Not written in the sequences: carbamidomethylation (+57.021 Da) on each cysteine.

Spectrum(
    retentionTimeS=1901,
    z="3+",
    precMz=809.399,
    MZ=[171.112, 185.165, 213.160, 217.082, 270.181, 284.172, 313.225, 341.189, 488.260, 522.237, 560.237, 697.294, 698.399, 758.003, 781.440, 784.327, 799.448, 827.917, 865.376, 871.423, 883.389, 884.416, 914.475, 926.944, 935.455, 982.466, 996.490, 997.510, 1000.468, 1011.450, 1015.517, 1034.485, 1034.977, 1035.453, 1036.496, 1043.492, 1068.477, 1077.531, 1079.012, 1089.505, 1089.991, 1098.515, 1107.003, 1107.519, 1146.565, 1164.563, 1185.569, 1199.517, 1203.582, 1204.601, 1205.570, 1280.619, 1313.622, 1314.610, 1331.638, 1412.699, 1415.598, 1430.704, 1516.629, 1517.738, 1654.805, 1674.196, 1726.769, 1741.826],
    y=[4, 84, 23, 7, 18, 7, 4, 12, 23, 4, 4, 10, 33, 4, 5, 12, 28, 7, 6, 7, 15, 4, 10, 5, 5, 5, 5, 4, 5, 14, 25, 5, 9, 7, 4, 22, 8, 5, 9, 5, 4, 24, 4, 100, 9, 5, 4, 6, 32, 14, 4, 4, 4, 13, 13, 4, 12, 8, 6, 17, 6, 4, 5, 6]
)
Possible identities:
1) VIGASEQSHSVQGMTDTPIFGHK | secure
Molecular formula: C104H164N30O35S | Monoisotopic mass: 2425.1696 Da | Matched intensity: 78% | Cleavages seen: 17 of 22 | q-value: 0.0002 | Protein: Inosose dehydratase (iolE, B0MFL3) | Organism: Anaerostipes caccae
Assignments: 1107.519 y(21)++; 185.165 a(2)+; 698.399 y(6)+; 1203.582 y(11)+; 799.448 y(7)+; 1015.517 y(9)+; 1098.515 y(21)-H2O++; 213.160 b(2)+; 488.260 y(4)+; 1043.492 b(20)++; 270.181 b(3)+; 1517.738 y(14)+; 1314.610 y(12)-NH3+; 1331.638 y(12)+; 341.189 y(3)+; 914.475 y(8)+; 1034.977 b(20)-NH3++; 1079.012 y(20)++; 1146.565 y(10)+; 1430.704 y(13)+; 284.172 y(2)+; 827.917 y(15)++; 871.423 y(16)++; 217.082 int(SE); 1741.826 y(16)+; 1654.805 y(15)+; 935.455 y(17)++; 996.490 b(10)+; 1034.485 b(20)-H2O++; 1077.531 b(11)-H2O+; 926.944 y(17)-NH3++; 781.440 y(7)-H2O+; 1412.699 y(13)-H2O+; 1185.569 y(11)-H2O+; 1280.619 b(13)+; 171.112 int(IG); 997.510 y(9)-H2O+; 1205.570 b(12)-H2O+; 1313.622 y(12)-H2O+

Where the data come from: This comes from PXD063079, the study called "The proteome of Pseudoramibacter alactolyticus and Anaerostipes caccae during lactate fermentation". Species listed for the study: Anaerostipes caccae and Pseudoramibacter alactolyticus. Sample details: material: cells; time: mid-exponential phase. Peptides were generated by digestion with trypsin. Instrument: Q Exactive; fragmentation: HCD.